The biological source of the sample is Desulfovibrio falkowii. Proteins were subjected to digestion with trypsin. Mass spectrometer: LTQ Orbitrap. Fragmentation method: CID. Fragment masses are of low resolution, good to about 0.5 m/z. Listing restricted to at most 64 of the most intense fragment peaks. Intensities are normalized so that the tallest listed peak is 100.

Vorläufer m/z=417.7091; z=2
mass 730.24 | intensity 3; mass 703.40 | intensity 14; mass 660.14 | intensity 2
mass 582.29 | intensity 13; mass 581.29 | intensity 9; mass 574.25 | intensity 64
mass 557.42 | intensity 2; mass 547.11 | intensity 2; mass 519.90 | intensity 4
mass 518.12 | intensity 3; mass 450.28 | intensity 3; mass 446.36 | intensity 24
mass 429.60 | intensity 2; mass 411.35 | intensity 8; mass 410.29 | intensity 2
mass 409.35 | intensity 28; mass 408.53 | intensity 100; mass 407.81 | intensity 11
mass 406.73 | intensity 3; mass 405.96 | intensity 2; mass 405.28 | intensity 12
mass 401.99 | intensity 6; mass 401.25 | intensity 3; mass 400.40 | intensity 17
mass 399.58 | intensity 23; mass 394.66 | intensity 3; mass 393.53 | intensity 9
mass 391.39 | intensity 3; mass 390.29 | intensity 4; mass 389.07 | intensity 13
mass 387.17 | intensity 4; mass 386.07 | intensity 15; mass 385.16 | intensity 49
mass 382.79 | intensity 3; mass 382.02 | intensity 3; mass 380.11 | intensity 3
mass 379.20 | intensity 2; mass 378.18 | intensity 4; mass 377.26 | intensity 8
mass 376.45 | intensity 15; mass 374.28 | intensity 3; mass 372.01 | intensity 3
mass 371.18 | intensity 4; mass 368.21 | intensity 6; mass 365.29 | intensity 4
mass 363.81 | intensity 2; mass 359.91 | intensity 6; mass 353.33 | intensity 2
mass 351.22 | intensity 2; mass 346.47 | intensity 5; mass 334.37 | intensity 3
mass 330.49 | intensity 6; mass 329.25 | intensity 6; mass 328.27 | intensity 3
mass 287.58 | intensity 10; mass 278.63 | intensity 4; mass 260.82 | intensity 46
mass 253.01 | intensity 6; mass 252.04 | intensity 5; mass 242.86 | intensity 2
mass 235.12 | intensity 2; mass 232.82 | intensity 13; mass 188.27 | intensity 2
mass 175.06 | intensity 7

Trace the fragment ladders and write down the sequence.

The precursor at m/z 417.7091 with charge 2+ has a neutral mass of 833.404 Da.

The y ladder begins at 19.018 (water plus a proton) and is read from the C-terminus:
y1 175.06: +156.04 = R
y? 446.36: +271.30 = possibly C(+71.04) + P, or D + R (order not shown)
y? 574.25: +127.89 = K/Q
y? 703.40: +129.15 = E
From the last y ion to the intact peptide (MH+): 131.01 = M

b ladder as read from the N-terminus, with a proton (1.007) as the base:
b2 260.82: +259.81 = possibly E + M, or F + L/I, or L/I + M(+15.99), or P + Y (order not shown)
b? 547.11: +286.29 = a gap of unknown composition
b? 660.14: +113.03 = L/I
The gap from the last b ion to the whole peptide (MH+, less water) is 156.26, which corresponds to R

The complement of y 446.36 lies 158.05 from b 547.11: possibly A + S, or G + T (order not shown)

These steps get as far as ME(K/Q)<gap 158.05>LR, leaving the gaps open. L is written for L/I.

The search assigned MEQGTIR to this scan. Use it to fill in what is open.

- GT: calculated 158.069, observed 158.05
Peptide mass: 833.407 Da (calculated).

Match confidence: 99%
Annotated peaks: y1 at 175.06; b2 at 260.82; y5 2+ at 287.58; b3 or y3 at 389.07; prec-H2O 2+ at 408.53; y4 at 446.36; b5 at 547.11; y5 at 574.25; b6 at 660.14; y6 at 703.40